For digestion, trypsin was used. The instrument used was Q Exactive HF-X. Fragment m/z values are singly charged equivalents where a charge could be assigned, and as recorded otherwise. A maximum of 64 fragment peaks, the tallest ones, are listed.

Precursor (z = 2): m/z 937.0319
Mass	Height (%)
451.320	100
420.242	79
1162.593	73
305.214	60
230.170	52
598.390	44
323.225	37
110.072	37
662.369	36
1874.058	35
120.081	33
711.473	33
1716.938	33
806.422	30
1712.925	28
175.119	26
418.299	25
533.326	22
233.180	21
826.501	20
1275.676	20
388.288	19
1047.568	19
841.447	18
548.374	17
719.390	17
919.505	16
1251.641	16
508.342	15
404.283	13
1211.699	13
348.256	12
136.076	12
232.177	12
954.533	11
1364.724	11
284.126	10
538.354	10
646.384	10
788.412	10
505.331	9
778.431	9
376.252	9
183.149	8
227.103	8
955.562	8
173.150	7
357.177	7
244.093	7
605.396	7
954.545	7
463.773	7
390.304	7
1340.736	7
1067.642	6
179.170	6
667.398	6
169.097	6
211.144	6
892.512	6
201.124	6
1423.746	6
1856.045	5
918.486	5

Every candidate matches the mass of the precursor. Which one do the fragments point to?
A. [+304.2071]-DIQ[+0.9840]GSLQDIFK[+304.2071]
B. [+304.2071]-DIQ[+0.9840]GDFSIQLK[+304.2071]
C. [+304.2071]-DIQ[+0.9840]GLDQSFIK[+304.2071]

A, namely [+304.2071]-DIQ[+0.9840]GSLQDIFK[+304.2071]. Per candidate, the matched b and y ions number 16 for A, 7 for B and 9 for C.

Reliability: 0.99
Ion assignments: 451.32 -> y1; 598.39 -> y2; 711.47 -> y3; 826.50 -> y4; 1067.64 -> y6; 1211.70 -> y8; 1340.74 -> y9; 420.24 -> b1; 533.33 -> b2; 662.37 -> b3; 719.39 -> b4; 806.42 -> b5; 919.51 -> b6; 1047.57 -> b7; 1162.59 -> b8; 1275.68 -> b9; 788.41 -> b5-H2O; 505.33 -> a2; 778.43 -> a5; 201.12 -> SL internal; 244.09 -> QD internal; 357.18 -> LQD internal; 120.08 -> immonium F; 305.21 -> cleaved tag